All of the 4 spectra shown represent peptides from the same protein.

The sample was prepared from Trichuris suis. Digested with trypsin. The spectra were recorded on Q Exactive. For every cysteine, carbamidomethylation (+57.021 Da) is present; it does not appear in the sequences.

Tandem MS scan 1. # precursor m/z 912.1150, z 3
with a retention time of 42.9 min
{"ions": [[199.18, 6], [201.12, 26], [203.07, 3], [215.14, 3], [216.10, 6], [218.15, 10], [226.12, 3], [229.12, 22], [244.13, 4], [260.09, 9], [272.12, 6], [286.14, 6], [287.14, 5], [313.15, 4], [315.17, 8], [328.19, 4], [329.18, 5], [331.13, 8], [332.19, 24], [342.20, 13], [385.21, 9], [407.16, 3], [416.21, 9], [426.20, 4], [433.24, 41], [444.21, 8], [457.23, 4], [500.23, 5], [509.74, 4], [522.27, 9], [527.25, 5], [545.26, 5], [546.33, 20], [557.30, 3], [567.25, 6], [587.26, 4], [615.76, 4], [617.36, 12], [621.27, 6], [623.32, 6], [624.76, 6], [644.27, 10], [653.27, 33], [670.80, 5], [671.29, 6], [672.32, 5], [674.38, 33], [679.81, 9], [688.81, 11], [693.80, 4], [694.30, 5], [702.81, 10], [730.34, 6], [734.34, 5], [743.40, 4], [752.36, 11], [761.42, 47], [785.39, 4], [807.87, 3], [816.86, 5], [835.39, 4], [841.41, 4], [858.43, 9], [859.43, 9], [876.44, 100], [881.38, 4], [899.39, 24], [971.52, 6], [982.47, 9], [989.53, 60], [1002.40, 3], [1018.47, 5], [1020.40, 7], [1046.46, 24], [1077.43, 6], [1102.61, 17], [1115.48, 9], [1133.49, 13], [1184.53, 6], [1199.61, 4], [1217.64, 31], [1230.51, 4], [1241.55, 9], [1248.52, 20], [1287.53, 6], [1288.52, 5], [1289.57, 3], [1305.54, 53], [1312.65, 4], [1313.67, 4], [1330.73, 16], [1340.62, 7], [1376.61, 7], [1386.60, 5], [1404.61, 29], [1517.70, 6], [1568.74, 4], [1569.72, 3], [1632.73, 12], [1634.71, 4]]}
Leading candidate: DLGVHTEM[+15.9949]FSDGVLDLIDSGALTNAK [0.99]
Peak assignments: 201.12 [a2], 203.07 [int SD], 215.14 [int LT], 216.10 [int TN], 218.15 [y2], 229.12 [b2], 260.09 [int SDG], 272.12 [int DGV], 286.14 [b3], 287.14 [int TNA], 315.17 [y3-NH3], 328.19 [int VLD], 329.18 [y7-NH3^2], 331.13 [int DSGA], 332.19 [y3], 342.20 [int LDL], 385.21 [b4], 407.16 [int FSDG], 416.21 [y4-NH3], 433.24 [y4], 457.23 [int DLID], 522.27 [b5], 546.33 [y5], 567.25 [b10^2], 615.76 [b11-H2O^2], 617.36 [y6], 623.32 [b6], 624.76 [b11^2], 644.27 [b12-H2O^2], 653.27 [b12^2], 674.38 [y7], 693.80 [b13-H2O^2], 694.30 [b13-H2O^2 iso1], 702.81 [b13^2], 743.40 [y8-H2O], 752.36 [b7], 761.42 [y8], 807.87 [b15-H2O^2], 816.86 [b15^2], 858.43 [y9-H2O], 876.44 [y9], 881.38 [b8-H2O], 899.39 [b8], 971.52 [y10-H2O], 982.47 [b9-CH4SO], 989.53 [y10], 1018.47 [a9], 1046.46 [b9], 1102.61 [y11], 1115.48 [b10-H2O], 1133.49 [b10], 1184.53 [b11-CH4SO], 1217.64 [y12], 1230.51 [b11-H2O], 1241.55 [b12-CH4SO], 1248.52 [b11], 1287.53 [b12-H2O], 1305.54 [b12], 1330.73 [y13], 1340.62 [b13-CH4SO], 1386.60 [b13-H2O], 1404.61 [b13], 1517.70 [b14], 1632.73 [b15]

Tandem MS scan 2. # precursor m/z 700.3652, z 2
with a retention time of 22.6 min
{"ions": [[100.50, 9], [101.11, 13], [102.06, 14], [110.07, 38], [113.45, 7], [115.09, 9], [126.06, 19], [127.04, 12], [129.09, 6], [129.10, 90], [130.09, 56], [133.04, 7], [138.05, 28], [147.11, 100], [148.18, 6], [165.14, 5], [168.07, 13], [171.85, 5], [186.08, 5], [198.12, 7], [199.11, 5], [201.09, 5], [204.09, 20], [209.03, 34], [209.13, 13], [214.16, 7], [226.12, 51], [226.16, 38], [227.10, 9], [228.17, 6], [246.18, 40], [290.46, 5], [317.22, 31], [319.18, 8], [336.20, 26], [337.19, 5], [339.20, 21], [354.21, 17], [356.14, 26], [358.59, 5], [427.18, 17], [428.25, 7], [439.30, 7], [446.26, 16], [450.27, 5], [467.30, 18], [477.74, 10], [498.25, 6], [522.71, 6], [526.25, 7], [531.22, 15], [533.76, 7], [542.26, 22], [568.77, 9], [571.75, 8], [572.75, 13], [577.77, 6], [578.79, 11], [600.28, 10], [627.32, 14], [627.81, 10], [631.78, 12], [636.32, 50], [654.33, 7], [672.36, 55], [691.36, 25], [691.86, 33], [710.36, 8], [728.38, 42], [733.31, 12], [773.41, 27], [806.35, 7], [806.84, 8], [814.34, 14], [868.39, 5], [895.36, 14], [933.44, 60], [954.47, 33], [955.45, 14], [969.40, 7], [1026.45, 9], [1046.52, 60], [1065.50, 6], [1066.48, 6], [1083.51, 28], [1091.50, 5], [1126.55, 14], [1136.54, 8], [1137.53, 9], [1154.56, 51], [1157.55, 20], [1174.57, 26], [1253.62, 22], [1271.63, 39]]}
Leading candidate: KPQICTPEEAVK [0.99]
Peak assignments: 101.11 [a1], 102.06 [immonium E], 129.10 [y1-H2O], 130.09 [y1-NH3], 133.04 [immonium C(cam)], 147.11 [y1], 198.12 [int PQ-CO], 199.11 [int TP], 201.09 [int EA], 209.13 [b2-NH3], 226.12 [int PQ], 226.16 [b2], 227.10 [int PE], 228.17 [y2-H2O], 246.18 [y2], 317.22 [y3], 336.20 [b3-H2O], 337.19 [b3-NH3], 339.20 [int PQI], 354.21 [b3], 356.14 [int PEE], 427.18 [int PEEA], 428.25 [y4-H2O], 439.30 [a4], 446.26 [y4], 450.27 [b4-NH3], 467.30 [b4], 477.74 [b8^2], 526.25 [int PEEAV], 542.26 [b9^2], 568.77 [b10-H2O^2], 577.77 [b10^2], 578.79 [y10-H2O^2], 600.28 [int PQICT], 627.32 [b5], 627.81 [y11-NH3^2], 636.32 [y11^2], 672.36 [y6], 691.36 [prec-H2O^2], 691.86 [prec-NH3^2], 710.36 [b6-H2O], 728.38 [b6], 773.41 [y7], 933.44 [y8], 954.47 [b8], 1046.52 [y9], 1065.50 [b9-H2O], 1066.48 [b9-NH3], 1083.51 [b9], 1136.54 [b10-H2O], 1137.53 [b10-NH3], 1154.56 [b10], 1157.55 [y10-NH3], 1174.57 [y10], 1253.62 [b11], 1271.63 [y11]

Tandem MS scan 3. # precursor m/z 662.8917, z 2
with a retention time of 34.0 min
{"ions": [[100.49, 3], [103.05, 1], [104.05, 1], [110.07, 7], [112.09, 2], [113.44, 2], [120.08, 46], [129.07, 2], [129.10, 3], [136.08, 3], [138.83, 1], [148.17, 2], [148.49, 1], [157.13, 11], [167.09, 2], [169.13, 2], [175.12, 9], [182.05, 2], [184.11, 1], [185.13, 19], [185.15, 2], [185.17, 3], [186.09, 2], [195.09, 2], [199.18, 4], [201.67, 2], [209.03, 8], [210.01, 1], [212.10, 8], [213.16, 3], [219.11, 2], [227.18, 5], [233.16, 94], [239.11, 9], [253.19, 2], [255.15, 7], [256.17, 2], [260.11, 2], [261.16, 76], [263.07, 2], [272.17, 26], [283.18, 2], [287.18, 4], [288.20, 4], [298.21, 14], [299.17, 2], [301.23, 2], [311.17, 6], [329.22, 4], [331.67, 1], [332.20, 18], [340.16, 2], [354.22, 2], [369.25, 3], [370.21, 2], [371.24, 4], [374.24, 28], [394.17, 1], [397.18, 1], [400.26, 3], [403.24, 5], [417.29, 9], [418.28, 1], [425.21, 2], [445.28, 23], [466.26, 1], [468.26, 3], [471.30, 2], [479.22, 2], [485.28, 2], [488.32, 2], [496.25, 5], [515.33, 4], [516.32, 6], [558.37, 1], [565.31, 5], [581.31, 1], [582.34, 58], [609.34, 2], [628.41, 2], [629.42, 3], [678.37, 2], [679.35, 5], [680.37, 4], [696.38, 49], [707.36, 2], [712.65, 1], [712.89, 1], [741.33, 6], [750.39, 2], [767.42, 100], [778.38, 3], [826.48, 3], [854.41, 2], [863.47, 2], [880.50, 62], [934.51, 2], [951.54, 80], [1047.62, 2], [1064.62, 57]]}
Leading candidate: FIIAIANPNVPR [0.99]
Peak assignments: 112.09 [immonium R-NH3], 120.08 [immonium F], 157.13 [int IA-CO], 175.12 [y1], 184.11 [int NP-CO], 185.13 [int IA], 186.09 [int AN], 199.18 [int II-CO], 212.10 [int NP], 227.18 [int II], 233.16 [a2], 255.15 [y2-NH3], 256.17 [int AIA], 261.16 [b2], 272.17 [y2], 298.21 [int IIA], 299.17 [int IAN], 311.17 [int PNV], 354.22 [y3-NH3], 369.25 [int IAIA], 370.21 [int AIAN], 371.24 [y3], 374.24 [b3], 397.18 [int ANPN], 417.29 [a4], 425.21 [int NPNV], 445.28 [b4], 468.26 [y4-NH3], 485.28 [y4], 558.37 [b5], 565.31 [y5-NH3], 582.34 [y5], 679.35 [y6-NH3], 696.38 [y6], 750.39 [y7-NH3], 767.42 [y7], 863.47 [y8-NH3], 880.50 [y8], 934.51 [y9-NH3], 951.54 [y9], 1064.62 [y10]

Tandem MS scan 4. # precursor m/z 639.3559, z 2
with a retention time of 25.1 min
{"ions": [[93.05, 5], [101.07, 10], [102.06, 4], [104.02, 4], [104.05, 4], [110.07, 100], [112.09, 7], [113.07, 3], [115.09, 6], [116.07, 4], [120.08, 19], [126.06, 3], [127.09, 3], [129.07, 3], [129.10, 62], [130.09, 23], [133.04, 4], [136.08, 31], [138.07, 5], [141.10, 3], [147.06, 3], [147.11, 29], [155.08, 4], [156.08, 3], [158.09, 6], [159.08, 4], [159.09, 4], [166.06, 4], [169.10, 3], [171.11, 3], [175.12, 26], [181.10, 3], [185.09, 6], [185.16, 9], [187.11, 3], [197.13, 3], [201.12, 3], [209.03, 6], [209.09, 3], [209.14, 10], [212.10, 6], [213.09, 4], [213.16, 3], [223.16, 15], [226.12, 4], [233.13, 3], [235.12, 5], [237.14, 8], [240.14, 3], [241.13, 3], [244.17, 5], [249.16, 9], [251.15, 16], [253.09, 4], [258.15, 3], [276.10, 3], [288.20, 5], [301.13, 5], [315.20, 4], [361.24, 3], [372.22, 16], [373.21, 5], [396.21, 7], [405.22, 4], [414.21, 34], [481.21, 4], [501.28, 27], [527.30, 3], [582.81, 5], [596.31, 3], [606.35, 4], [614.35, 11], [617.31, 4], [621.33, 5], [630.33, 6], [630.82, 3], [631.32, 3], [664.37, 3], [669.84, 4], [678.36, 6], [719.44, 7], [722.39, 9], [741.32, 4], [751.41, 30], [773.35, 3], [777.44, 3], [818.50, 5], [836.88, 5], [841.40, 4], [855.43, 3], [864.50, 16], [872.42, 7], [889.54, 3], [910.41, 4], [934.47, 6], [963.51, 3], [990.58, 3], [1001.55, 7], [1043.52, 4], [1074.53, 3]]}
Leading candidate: LYHIHLEGPAK [0.99]
Peak assignments: 102.06 [immonium E], 110.07 [immonium H], 127.09 [int GP-CO], 129.10 [y1-H2O], 130.09 [y1-NH3], 136.08 [immonium Y], 141.10 [int PA-CO], 147.11 [y1], 155.08 [int GP], 169.10 [int PA], 201.12 [y2-NH3], 223.16 [int HI-CO], 226.12 [int GPA], 249.16 [a2], 251.15 [int HI], 301.13 [int YH], 315.20 [y3], 372.22 [y4], 396.21 [b3-H2O], 414.21 [b3], 527.30 [b4], 582.81 [y10^2], 614.35 [y6], 664.37 [b5], 751.41 [y7], 777.44 [b6], 864.50 [y8], 963.51 [b8], 1001.55 [y9]

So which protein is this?
Uncharacterized protein (M513_01126, A0A085MKZ7).

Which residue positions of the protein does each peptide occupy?
KPQICTPEEAVK (37-48), LYHIHLEGPAK (86-96), FIIAIANPNVPR (181-192), DLGVHTEMFSDGVLDLIDSGALTNAK (264-289).

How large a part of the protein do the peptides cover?
61/469 residues (13%).